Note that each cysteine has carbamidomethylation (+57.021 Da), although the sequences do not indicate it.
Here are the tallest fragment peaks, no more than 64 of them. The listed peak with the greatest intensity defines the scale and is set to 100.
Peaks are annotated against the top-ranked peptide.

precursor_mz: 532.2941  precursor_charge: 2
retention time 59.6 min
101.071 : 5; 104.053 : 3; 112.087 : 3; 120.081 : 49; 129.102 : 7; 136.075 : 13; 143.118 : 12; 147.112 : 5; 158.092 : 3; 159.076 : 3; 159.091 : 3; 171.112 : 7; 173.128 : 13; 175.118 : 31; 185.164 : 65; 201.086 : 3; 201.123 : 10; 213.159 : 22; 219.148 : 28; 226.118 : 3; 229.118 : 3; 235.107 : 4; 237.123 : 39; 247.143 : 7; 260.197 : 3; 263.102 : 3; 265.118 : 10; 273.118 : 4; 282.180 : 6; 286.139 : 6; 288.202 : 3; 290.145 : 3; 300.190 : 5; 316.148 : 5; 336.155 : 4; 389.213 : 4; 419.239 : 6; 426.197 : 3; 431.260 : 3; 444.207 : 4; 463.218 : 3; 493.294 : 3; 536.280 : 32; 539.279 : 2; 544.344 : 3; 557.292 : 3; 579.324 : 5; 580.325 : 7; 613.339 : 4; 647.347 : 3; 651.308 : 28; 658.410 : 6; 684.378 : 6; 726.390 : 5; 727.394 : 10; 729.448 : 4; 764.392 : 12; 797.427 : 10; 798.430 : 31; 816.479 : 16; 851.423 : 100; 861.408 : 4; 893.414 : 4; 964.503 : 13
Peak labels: 175.118 = y1 +R, 290.145 = y2 +D, 389.213 = y3 +V, 536.280 = y4 +F, 651.308 = y5 +D, 764.392 = y6 +L, 851.423 = y7 +S, 964.503 = y8 +L, 213.159 = b2 +VL, 300.190 = b3 +S, 158.092 = y1-NH3, 273.118 = y2-NH3, 282.180 = b3-H2O, 185.164 = a2, 173.128 = int LS-CO, 201.123 = int LS, 219.148 = int FV-CO, 229.118 = int LD, 235.107 = int DF-CO, 247.143 = int FV, 263.102 = int DF, 316.148 = int SLD, 463.218 = int SLDF, 112.087 = immonium R-NH3, 120.081 = immonium F
Suggested sequence: VLSLDFVDR (prob. 0.99)
Calculated mass: 1062.5710 Da
Error: +2.5 ppm
Matched intensity: 63%
Backbone bonds with an ion: 8 of 8
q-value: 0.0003
Protein: Enoyl-[acyl-carrier-protein] reductase, mitochondrial (LOC116288041, A0A6P8H2I7)
Location: 57-65
Measured neutral mass: 1062.574 Da
Probably mixed in: TYAFSGFLR [z=2] - 265.118 = b2, 288.202 = y2, 336.155 = b3, 579.324 = y5, 726.390 = y6, 797.427 = y7

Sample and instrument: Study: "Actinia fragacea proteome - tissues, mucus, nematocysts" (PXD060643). This one is from Actinia fragacea. The sample: material: nematocysts; extract: SDT buffer protein extract, trypsin digest. The protease used was trypsin. The instrument in this experiment was Q Exactive HF.